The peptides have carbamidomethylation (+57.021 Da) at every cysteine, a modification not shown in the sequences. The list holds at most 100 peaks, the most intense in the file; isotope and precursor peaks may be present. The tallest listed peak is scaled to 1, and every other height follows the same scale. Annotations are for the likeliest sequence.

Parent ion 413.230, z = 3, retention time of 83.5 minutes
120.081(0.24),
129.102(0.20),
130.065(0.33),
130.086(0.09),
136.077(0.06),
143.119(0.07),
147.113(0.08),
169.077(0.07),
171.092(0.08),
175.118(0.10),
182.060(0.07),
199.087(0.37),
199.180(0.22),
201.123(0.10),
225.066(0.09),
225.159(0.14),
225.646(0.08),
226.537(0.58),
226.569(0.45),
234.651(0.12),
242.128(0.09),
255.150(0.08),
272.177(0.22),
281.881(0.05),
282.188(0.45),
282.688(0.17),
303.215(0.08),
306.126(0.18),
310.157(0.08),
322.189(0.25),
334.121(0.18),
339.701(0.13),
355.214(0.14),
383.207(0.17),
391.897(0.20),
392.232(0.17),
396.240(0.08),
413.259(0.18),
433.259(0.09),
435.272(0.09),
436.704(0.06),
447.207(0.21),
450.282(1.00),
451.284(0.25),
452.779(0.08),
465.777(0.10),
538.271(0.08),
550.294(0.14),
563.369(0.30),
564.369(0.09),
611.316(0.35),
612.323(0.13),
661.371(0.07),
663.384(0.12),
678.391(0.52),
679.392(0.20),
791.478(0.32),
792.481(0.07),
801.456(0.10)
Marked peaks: 450.282 y(3); 678.391 y(5); 282.188 y(4)++; 611.316 b(5)-CH4SO; 791.478 y(6); 563.369 y(4); 451.284 y(3) isotope; 120.081 imm F; 447.207 b(3); 679.392 y(5) isotope; 129.102 y(1)-H2O; 391.897 prec-CH4SO+++; 306.126 a(2); 334.121 b(2); 383.207 b(3)-CH4SO; 282.688 y(4)++ isotope; 392.232 prec-CH4SO+++ isotope; 612.323 b(5)-CH4SO isotope; 339.701 y(5)++; 130.086 y(1)-NH3; 433.259 y(3)-NH3; 564.369 y(4) isotope; 225.646 y(3)++; 303.215 y(2); 147.113 y(1); 396.240 y(6)++; 452.779 y(7)++; 792.481 y(6) isotope; 661.371 y(5)-NH3
Matches:
1) M(+15.99)WIIDIFRK - secure
PTMs: oxidation on M1; Formula: C59H92N14O13S; Theoretical neutral mass: 1236.6689 Da; Share of listed intensity explained: 57%; Species: Fervidobacterium pennivorans; Measured neutral mass: 1236.668 Da

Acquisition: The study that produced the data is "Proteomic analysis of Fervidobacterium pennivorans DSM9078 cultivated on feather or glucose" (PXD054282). The sample was sourced from Fervidobacterium pennivorans DSM 9078. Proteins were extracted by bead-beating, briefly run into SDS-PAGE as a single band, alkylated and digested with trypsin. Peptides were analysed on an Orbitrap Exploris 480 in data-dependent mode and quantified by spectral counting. Sample conditions: strain: DSM 9078; genome: CP003260. Digest: trypsin. Tandem mass spectra were obtained on Orbitrap Exploris 480.